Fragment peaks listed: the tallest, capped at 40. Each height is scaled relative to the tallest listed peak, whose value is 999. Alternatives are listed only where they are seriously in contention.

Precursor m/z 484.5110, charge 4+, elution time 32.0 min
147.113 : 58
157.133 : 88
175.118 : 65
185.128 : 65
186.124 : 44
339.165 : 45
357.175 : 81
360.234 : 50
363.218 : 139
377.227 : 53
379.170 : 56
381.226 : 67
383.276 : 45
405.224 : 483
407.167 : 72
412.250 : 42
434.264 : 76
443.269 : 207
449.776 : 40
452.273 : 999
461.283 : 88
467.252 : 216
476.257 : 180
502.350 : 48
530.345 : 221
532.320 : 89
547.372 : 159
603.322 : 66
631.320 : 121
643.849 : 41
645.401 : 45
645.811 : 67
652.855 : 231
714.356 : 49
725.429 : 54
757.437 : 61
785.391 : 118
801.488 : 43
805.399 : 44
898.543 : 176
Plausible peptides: {"RTFPEPGDHPGVLATGKR": "99%"}
Modifications: none; Molecular formula: C85H135N27O25; Calculated mass: 1934.0122 Da; Matched intensity: 42%; Cleavages seen: 10 of 17; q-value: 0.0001; Source protein: Uridine-cytidine kinase 1 (Uck1, P52623); Organism: Mus musculus; Observed mass: 1934.015 Da; Order not fixed by the main ion series: R1-F3, P4-E5, P6-G7, D8-H9, G11-V12, G16-K17
Annotation:
147.113 : 58 unassigned
157.133 : 88 unassigned
175.118 : 65 y1
185.128 : 65 unassigned
186.124 : 44 unassigned
339.165 : 45 unassigned
357.175 : 81 unassigned
360.234 : 50 y3
363.218 : 139 unassigned
377.227 : 53 a3
379.170 : 56 unassigned
381.226 : 67 unassigned
383.276 : 45 unassigned
405.224 : 483 b3
407.167 : 72 internal-PGDH
412.250 : 42 unassigned
434.264 : 76 unassigned
443.269 : 207 y4-H2O
449.776 : 40 y9 2+
452.273 : 999 unassigned
461.283 : 88 y4
467.252 : 216 unassigned
476.257 : 180 unassigned
502.350 : 48 unassigned
530.345 : 221 unassigned
532.320 : 89 y5
547.372 : 159 unassigned
603.322 : 66 a5
631.320 : 121 b5
643.849 : 41 y13-H2O 2+
645.401 : 45 y6
645.811 : 67 b12 2+
652.855 : 231 y13 2+
714.356 : 49 unassigned
725.429 : 54 unassigned
757.437 : 61 unassigned
785.391 : 118 b7
801.488 : 43 y8
805.399 : 44 unassigned
898.543 : 176 y9

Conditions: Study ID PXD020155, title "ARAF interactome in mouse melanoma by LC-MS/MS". The biological material was derived from Mus musculus. Sample details: strain: NRAS-mutated mouse melanoma cells; material: cultured melanoma cells; medium: HAM F-12 with 10% fetal bovine serum; extract: anti-ARAF immunoprecipitation, on-bead tryptic digest. Digested with trypsin. For these measurements the instrument was Q Exactive HF-X and fragmentation was done by HCD.